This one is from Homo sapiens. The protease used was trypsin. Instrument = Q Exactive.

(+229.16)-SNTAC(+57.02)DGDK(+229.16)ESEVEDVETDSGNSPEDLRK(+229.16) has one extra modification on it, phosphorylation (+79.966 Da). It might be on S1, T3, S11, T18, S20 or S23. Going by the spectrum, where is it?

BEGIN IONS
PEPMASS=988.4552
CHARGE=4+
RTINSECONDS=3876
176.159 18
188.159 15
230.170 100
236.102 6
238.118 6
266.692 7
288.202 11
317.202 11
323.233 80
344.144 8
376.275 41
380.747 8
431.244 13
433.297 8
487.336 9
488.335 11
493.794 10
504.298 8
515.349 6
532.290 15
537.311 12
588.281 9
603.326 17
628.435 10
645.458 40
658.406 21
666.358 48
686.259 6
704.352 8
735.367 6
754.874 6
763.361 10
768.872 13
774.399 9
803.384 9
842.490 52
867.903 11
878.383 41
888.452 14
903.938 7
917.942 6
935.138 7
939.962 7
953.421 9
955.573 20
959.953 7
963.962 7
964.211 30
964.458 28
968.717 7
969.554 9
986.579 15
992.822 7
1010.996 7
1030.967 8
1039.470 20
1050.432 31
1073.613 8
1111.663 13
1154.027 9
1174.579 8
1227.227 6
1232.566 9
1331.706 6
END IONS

y12++ at 774.399 and y14++ at 888.452 will fit S11 but will not fit T18. Placement on S11 fits b4 at 603.326, b6 at 878.383 and b8 at 1050.432; placement on T3 does not. A modification at S11 accounts for y10++ at 666.358, y12++ at 774.399 and y14++ at 888.452, whereas one at S20 does not. The site is S11: (+229.16)-SNTAC(+57.02)DGDK(+229.16)ES(+79.97)EVEDVETDSGNSPEDLRK(+229.16).

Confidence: 99%
Identified fragments:
mz,ion
230.170,tag ion
266.692,y2++
317.202,b1
323.233,y3++
344.144,VED internal
376.275,y1
380.747,y4++
431.244,b2
493.794,y6++
504.298,a3
515.349,y2-NH3
532.290,b3
537.311,y7++
603.326,b4
628.435,y3-NH3
645.458,y3
666.358,y10++
704.352,b9++
735.367,a5
763.361,b5
768.872,b10++
774.399,y12++
803.384,b11-H3PO4++
867.903,b12-H3PO4++
878.383,b6
888.452,y14++
963.962,prec-H3PO4++++
964.211,prec-H3PO4++++ M+1
964.458,prec-H3PO4++++ M+2
969.554,y6-NH3
986.579,y6
1039.470,b15-H3PO4++
1050.432,b8
1073.613,y7
1331.706,y10